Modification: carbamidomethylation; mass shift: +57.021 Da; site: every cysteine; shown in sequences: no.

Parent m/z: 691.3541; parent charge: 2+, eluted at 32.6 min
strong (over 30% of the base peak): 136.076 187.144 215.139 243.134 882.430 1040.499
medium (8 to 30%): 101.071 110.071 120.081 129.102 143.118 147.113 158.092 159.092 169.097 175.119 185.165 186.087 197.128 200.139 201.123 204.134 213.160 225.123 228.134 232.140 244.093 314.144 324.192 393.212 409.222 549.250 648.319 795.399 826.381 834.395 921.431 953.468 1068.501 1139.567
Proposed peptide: ELVSASGSIESFR
Probability: 0.99
Other possibilities: n/a
Calculated mass: 1380.6885 Da | Neutral mass: 1380.694 Da
Fragment ions:
175.119  y(1)
409.222  y(3)
795.399  y(7)
882.430  y(8)
953.468  y(9)
1040.499  y(10)
1139.567  y(11)
243.134  b(2)
158.092  y(1)-NH3
225.123  b(2)-H2O
324.192  b(3)-H2O
215.139  a(2)
185.165  LV-CO internal
201.123  SI internal
213.160  LV internal
120.081  immonium F
Another precursor seems to contribute: NAQFSWVTEDGK (2+), giving y(1) 147.113, b(2) 186.087, y(2) 204.134, b(3) 314.144, y(5) 549.250, y(6) 648.319, y(7) 834.395, y(8) 921.431, y(9) 1068.501

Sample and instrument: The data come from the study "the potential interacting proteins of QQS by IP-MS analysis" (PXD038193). The sample was sourced from Arabidopsis thaliana. Conditions of this sample: material: anthers; time: flower stage 12-15; genotype: QQS overexpression (35S:QQS-Flag); extract: anti-FLAG immunoprecipitation. The sample was digested using trypsin. Data were collected with HCD fragmentation on LTQ.